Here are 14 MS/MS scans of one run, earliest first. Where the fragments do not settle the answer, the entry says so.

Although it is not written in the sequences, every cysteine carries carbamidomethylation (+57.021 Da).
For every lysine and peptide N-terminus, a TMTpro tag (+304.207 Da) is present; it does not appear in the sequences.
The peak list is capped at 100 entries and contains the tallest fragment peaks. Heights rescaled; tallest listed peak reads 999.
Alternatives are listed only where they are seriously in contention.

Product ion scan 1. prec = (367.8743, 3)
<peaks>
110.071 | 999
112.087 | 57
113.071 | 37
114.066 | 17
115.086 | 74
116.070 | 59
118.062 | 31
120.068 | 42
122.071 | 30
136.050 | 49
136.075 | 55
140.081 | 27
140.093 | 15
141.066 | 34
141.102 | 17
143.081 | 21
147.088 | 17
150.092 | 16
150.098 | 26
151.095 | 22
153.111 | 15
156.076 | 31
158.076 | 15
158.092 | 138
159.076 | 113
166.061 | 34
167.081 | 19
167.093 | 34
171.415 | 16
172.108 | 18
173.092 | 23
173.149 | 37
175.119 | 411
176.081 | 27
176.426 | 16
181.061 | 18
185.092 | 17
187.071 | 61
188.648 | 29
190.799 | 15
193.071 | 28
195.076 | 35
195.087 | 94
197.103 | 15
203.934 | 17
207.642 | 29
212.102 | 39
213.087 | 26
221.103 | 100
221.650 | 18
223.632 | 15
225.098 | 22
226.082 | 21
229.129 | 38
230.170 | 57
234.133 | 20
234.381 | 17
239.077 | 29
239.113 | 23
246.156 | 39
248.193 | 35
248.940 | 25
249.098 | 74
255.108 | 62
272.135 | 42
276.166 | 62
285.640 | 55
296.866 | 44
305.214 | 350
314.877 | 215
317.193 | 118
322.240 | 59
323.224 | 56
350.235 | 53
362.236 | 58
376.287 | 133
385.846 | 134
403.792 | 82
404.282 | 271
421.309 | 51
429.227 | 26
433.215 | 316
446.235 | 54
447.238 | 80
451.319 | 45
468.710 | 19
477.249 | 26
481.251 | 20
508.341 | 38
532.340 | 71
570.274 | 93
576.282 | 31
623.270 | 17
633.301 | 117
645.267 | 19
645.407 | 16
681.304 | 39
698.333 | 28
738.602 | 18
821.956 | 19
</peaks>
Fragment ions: 110.071 is imm. H; 112.087 is imm. R-NH3; 158.092 is y1-NH3; 167.093 is internal HG-CO; 175.119 is y1; 195.087 is internal HG; 272.135 is y2-NH3; 285.640 is y5++; 305.214 is cleaved tag; 376.287 is a1; 404.282 is b1; 433.215 is y4; 532.340 is b2; 570.274 is y5; 681.304 is y6-NH3; 698.333 is y6
Candidates, best first:
1) VQHGSNR (confidence 35%)
Neutral mass: 1100.601 Da

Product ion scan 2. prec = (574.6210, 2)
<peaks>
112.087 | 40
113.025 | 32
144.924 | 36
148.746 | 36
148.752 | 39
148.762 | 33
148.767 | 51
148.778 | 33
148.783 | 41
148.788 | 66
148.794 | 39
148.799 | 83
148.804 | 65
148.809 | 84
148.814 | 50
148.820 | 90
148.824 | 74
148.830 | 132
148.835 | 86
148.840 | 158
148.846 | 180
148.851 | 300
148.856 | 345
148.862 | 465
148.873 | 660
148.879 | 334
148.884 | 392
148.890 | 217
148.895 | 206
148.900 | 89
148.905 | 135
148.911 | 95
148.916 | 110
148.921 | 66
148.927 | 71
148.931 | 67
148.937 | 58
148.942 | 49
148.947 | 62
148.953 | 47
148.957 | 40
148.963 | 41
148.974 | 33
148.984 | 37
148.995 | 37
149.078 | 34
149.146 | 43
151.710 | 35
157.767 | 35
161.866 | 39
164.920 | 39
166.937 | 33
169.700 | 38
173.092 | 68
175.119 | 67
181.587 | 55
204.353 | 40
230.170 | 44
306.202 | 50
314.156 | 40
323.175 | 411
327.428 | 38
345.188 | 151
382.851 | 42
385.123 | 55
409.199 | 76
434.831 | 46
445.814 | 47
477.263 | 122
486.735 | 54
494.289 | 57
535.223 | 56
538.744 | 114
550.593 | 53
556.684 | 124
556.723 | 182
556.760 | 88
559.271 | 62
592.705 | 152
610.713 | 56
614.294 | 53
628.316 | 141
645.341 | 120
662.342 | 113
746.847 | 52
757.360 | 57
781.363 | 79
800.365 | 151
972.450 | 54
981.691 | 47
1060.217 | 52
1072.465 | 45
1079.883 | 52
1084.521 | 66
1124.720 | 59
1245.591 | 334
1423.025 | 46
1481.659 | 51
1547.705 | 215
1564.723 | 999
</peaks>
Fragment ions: nothing assigned
Candidates, best first: no reliable match
Neutral mass: 1147.227 Da

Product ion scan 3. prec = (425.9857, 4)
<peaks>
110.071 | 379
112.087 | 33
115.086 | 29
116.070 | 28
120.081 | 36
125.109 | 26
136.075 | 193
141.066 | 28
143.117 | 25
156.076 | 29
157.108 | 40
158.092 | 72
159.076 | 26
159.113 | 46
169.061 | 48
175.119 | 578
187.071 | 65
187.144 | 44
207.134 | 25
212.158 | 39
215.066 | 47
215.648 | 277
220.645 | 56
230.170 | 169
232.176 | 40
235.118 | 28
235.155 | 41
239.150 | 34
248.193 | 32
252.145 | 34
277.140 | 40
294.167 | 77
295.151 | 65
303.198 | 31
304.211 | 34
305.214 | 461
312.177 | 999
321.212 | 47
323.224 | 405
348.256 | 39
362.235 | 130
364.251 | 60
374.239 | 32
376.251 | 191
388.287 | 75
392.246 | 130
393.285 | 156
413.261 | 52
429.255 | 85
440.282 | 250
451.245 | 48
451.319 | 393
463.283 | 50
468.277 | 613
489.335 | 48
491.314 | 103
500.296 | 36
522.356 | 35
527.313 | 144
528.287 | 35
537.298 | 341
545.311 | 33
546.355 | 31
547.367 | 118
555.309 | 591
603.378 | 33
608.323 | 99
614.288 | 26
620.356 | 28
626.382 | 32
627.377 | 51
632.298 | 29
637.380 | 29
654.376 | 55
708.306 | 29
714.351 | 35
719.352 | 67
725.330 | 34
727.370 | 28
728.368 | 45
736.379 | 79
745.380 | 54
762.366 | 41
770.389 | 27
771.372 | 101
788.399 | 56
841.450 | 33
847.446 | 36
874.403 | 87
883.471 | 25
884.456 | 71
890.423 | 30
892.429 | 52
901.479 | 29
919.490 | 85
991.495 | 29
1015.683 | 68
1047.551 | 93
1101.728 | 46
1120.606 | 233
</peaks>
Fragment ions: nothing assigned
Candidates, best first: unassigned
Neutral mass: 1699.914 Da

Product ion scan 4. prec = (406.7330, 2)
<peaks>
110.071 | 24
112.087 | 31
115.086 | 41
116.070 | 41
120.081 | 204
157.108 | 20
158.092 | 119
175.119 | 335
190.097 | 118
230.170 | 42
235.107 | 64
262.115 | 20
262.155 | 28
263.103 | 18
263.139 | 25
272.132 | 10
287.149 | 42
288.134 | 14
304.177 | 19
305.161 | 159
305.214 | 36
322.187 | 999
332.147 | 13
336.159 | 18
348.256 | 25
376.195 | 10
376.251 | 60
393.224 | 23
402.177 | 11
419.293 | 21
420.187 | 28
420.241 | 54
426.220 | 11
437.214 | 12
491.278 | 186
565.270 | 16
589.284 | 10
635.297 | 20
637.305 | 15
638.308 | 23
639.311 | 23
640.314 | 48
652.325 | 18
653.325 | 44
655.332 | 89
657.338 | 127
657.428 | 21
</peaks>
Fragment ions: nothing assigned
Candidates, best first: unidentified
Neutral mass: 811.451 Da

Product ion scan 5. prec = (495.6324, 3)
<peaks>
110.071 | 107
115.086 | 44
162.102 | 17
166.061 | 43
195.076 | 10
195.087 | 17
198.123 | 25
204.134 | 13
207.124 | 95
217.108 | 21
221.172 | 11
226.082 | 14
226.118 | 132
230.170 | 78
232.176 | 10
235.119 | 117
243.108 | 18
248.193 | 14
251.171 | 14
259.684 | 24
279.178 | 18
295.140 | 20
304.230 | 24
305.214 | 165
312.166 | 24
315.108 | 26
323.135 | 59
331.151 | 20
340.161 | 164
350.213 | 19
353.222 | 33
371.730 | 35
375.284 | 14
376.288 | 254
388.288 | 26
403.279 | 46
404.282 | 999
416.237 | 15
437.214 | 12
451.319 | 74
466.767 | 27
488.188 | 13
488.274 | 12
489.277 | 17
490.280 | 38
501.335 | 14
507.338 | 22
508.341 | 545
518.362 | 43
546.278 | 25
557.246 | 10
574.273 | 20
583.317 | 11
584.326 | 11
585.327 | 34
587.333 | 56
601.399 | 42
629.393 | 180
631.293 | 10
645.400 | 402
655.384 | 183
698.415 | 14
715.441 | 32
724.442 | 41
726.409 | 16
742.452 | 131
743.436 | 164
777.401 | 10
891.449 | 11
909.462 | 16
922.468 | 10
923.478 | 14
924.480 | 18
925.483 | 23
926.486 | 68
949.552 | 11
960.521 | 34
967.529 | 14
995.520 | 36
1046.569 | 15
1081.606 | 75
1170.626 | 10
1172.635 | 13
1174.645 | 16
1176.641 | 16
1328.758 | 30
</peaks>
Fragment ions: 110.071 is imm. H; 195.087 is internal HG; 198.123 is internal PQ-CO; 207.124 is internal PH-CO; 226.118 is internal PQ; 235.119 is internal PH; 243.108 is internal QN; 305.214 is cleaved tag; 340.161 is internal PQN; 371.730 is y4++; 376.288 is a1; 404.282 is b1; 437.214 is internal PQNP; 451.319 is y1; 489.277 is b6++; 501.335 is b2; 508.341 is y2; 574.273 is internal PQNPH; 601.399 is a3; 629.393 is b3; 631.293 is internal PQNPHG; 645.400 is y3; 715.441 is a4; 724.442 is y4-H2O; 726.409 is b4-NH3; 742.452 is y4; 743.436 is b4; 960.521 is b6-NH3; 967.529 is y6-NH3; 1081.606 is y7
Candidates, best first:
1) VPQNPHGK (confidence 90%)
Modifications: only the fixed ones
Calculated monoisotopic mass: 1483.8756 Da
Precursor error: -0.2 ppm
Neutral mass: 1483.875 Da

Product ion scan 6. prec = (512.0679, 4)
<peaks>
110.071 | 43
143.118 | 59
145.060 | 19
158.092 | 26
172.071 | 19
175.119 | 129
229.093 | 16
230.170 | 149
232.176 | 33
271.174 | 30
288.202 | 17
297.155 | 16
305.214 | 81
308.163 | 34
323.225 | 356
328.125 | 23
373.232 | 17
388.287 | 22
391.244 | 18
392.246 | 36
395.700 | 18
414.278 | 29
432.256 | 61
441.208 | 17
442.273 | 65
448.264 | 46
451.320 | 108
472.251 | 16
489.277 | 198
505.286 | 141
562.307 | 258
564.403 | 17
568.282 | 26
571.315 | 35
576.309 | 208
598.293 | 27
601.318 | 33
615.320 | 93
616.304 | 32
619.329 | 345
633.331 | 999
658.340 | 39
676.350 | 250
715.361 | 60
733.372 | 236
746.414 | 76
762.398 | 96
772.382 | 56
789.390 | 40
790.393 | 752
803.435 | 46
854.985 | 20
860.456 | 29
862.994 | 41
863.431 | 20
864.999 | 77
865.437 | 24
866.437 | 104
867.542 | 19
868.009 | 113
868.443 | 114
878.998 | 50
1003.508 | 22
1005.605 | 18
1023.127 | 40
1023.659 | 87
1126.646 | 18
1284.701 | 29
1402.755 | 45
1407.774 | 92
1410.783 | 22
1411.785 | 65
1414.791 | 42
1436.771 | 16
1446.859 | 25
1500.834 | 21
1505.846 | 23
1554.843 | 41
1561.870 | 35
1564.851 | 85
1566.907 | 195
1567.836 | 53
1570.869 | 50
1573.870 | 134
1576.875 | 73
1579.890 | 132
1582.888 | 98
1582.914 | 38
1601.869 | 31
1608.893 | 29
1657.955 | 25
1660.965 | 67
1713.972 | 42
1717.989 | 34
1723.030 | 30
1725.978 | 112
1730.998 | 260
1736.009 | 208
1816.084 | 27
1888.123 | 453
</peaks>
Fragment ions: nothing assigned
Candidates, best first: not identified
Neutral mass: 2044.242 Da

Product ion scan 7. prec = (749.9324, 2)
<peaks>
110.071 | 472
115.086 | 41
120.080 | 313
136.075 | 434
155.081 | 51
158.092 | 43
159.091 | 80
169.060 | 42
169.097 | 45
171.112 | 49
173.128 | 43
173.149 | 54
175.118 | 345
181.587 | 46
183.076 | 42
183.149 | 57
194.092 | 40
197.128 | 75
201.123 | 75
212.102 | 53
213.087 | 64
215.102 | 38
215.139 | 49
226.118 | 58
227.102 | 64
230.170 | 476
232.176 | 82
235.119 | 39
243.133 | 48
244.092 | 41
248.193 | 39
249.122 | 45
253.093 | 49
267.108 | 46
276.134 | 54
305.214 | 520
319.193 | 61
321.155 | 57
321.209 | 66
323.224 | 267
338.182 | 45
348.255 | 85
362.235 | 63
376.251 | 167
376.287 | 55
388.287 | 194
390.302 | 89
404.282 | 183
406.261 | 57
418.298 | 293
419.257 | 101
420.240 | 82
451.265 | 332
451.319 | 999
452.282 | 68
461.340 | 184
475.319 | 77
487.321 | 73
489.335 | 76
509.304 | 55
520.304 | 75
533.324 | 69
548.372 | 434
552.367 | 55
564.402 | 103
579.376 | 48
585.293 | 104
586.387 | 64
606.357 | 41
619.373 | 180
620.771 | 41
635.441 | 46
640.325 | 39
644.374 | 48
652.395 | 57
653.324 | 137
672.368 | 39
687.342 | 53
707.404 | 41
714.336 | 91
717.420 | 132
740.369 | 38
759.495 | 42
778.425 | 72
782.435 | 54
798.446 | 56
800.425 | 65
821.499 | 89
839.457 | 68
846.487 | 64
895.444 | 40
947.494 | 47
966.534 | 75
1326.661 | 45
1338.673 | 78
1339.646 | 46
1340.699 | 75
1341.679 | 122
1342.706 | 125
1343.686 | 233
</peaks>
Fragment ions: 120.080 is imm. F; 136.075 is imm. Y; 305.214 is cleaved tag; 451.319 is y1; 452.282 is b1; 509.304 is b2; 552.367 is y2; 644.374 is a3; 672.368 is b3; 800.425 is b4; 947.494 is b5
Candidates, best first:
1) FGYQFTK (confidence 75%)
Neutral mass: 1497.850 Da

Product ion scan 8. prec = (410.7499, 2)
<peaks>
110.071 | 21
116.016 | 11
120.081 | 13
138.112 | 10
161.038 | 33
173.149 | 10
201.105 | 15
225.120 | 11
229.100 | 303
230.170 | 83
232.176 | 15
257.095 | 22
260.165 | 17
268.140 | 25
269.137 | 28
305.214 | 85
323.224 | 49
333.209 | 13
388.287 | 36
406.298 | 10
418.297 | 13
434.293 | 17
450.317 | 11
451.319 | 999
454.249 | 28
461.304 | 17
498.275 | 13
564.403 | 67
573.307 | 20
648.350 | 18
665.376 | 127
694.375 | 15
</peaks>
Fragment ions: nothing assigned
Candidates, best first: no confident match
Neutral mass: 819.485 Da

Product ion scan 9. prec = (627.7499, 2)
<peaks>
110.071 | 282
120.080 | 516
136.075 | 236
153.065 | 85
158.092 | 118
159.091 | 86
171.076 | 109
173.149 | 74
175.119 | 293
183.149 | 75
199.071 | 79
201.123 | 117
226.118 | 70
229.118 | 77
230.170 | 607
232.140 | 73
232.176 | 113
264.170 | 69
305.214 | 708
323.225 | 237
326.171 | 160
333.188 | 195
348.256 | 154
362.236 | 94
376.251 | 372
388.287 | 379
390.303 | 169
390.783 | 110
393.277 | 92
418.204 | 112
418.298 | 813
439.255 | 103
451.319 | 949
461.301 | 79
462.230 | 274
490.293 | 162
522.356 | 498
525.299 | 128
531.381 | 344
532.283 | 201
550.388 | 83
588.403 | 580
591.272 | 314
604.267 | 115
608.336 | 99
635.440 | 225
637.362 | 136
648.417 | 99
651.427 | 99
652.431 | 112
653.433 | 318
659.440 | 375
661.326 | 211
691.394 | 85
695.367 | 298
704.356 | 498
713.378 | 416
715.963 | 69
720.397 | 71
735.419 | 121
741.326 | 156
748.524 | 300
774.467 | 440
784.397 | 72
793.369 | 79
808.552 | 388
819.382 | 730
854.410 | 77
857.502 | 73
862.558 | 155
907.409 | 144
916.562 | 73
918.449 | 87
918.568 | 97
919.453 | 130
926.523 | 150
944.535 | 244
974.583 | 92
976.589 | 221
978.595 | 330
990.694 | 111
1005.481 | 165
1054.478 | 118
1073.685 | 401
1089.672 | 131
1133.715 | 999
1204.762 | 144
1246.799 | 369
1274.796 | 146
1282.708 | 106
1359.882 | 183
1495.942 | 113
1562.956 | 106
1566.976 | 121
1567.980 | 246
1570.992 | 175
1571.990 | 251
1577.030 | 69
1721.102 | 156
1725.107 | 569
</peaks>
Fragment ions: nothing assigned
Candidates, best first: unknown
Neutral mass: 1253.485 Da
Part of the spectrum fits: ILGADTSVDLEETGR/3 at m/z 627.34, with 175.119 is y1; 232.140 is y2; 333.188 is y3; 462.230 is y4; 531.381 is b2; 588.403 is b3; 591.272 is y5; 659.440 is b4; 704.356 is y6; 774.467 is b5; 819.382 is y7; 918.449 is y8; 1005.481 is y9

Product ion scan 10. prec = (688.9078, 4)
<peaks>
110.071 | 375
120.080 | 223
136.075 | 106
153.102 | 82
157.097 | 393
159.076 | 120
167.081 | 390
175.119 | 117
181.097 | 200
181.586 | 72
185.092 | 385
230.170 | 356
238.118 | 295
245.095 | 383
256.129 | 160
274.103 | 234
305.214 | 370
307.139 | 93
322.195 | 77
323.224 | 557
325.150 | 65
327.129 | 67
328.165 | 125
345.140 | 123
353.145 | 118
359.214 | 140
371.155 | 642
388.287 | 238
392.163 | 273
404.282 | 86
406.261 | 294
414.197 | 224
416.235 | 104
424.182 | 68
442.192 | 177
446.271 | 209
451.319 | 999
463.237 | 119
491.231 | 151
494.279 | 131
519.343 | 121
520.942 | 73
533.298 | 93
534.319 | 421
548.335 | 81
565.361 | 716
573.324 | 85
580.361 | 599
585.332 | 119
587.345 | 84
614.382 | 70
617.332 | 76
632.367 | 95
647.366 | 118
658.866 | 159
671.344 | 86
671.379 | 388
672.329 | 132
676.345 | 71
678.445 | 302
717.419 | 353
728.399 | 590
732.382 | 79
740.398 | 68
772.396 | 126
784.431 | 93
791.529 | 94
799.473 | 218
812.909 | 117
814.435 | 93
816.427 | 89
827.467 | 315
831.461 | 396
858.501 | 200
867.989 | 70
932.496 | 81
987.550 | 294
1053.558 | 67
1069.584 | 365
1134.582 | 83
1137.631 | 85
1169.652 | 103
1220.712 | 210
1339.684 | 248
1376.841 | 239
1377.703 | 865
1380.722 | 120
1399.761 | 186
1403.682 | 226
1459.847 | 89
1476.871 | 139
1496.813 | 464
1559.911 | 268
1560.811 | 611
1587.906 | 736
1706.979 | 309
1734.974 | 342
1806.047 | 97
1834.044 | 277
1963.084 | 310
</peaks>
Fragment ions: nothing assigned
Candidates, best first: none found
Neutral mass: 2751.602 Da

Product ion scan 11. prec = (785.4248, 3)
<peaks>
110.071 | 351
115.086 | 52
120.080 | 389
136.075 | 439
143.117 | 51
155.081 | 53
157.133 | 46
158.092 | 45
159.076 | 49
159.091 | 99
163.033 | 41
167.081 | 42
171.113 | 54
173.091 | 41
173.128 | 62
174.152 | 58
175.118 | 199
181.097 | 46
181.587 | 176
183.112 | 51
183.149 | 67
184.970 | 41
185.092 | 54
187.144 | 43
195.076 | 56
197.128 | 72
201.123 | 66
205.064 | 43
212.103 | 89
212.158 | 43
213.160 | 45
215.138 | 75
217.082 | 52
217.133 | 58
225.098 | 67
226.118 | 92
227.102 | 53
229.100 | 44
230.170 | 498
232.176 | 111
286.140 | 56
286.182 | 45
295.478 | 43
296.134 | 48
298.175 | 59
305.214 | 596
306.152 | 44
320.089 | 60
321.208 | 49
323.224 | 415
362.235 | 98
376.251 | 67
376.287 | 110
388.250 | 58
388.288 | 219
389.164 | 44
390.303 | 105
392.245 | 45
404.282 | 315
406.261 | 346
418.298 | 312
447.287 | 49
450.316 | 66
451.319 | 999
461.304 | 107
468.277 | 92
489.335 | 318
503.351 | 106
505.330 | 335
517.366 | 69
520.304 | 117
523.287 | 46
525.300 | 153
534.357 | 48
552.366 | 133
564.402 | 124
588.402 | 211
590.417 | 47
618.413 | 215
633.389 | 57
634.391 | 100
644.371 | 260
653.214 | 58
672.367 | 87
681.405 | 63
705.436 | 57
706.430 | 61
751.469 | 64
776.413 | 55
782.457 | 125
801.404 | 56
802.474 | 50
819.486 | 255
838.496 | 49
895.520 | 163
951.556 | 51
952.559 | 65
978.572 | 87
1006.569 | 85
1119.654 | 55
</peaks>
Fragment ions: nothing assigned
Candidates, best first: not identified
Neutral mass: 2353.253 Da

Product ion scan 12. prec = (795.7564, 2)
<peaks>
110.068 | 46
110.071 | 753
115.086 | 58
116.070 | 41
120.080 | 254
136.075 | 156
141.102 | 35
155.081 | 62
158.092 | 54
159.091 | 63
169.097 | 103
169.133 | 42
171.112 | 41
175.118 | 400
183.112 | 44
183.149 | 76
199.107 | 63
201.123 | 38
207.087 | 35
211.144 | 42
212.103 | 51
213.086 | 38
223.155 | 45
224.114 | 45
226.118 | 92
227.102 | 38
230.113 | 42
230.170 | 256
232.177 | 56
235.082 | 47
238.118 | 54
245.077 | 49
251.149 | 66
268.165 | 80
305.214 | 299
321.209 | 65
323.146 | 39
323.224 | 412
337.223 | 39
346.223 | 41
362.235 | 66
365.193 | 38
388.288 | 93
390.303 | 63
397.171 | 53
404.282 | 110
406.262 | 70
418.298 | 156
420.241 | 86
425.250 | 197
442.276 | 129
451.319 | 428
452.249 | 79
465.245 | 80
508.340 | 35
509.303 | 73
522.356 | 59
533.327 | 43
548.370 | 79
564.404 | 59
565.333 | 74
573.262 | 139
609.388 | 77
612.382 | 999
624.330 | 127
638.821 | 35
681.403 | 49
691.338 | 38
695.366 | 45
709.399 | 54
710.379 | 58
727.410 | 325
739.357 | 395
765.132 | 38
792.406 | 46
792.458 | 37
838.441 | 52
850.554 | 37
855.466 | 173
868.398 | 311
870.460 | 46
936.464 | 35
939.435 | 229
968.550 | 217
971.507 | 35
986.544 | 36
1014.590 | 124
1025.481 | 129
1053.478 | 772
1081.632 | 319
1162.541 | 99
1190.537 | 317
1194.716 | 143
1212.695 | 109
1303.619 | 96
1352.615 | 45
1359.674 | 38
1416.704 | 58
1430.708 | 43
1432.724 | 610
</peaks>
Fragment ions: nothing assigned
Candidates, best first: unidentified
Neutral mass: 1589.498 Da

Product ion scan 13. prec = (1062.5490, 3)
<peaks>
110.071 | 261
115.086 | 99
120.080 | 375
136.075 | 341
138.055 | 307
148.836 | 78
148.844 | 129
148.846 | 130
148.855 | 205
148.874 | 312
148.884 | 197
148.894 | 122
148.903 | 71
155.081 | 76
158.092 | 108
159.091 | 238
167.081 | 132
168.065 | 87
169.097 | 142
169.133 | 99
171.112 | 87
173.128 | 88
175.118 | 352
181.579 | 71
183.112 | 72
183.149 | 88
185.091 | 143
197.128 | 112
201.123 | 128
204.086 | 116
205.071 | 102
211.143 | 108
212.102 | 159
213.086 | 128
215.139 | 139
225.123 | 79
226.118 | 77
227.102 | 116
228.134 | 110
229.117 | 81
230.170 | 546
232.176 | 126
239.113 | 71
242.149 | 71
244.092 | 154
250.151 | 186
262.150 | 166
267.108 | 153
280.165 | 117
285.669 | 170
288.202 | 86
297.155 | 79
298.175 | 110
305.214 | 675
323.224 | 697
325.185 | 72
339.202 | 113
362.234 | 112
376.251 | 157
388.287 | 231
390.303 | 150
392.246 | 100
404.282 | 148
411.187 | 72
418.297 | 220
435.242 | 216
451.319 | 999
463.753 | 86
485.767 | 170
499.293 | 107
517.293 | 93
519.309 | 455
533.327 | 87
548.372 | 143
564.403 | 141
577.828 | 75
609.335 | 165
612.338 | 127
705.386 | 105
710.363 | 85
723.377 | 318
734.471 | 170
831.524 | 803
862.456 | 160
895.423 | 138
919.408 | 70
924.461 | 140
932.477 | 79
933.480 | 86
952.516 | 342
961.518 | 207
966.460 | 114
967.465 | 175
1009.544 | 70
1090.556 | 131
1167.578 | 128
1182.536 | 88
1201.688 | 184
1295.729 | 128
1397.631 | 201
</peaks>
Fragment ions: nothing assigned
Candidates, best first: no confident match
Neutral mass: 3184.625 Da

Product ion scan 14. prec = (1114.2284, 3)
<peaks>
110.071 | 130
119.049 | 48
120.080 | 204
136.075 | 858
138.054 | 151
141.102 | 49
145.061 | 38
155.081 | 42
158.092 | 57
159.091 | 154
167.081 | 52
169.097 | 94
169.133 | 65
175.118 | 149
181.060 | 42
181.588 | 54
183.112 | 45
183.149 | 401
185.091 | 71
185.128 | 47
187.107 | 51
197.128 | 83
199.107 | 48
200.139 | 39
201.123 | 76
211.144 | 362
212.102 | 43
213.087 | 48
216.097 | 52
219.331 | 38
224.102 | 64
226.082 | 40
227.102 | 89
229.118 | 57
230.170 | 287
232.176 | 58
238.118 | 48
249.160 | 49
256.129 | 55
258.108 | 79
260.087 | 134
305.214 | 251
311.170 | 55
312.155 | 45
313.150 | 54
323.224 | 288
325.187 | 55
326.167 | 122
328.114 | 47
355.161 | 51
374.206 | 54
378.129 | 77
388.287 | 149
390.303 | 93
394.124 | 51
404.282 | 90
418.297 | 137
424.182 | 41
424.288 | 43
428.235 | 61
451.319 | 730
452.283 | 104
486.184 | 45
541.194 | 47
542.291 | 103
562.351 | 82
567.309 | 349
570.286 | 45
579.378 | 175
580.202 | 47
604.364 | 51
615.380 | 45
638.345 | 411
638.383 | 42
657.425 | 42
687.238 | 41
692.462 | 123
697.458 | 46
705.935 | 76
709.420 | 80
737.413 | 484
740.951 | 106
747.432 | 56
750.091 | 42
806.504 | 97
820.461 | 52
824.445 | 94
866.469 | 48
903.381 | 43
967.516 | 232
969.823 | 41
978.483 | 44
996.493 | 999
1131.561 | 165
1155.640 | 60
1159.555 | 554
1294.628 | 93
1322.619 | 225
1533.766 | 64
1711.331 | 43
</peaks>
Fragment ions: nothing assigned
Candidates, best first: not identified
Neutral mass: 3339.663 Da

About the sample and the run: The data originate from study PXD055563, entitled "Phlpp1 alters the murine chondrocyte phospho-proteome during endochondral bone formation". The sample is from Mus musculus. Recorded for this sample: material: chondrocytes; extract: total protein (unenriched); fraction: 09. The digestion used trypsin. Acquired on Orbitrap Fusion Lumos.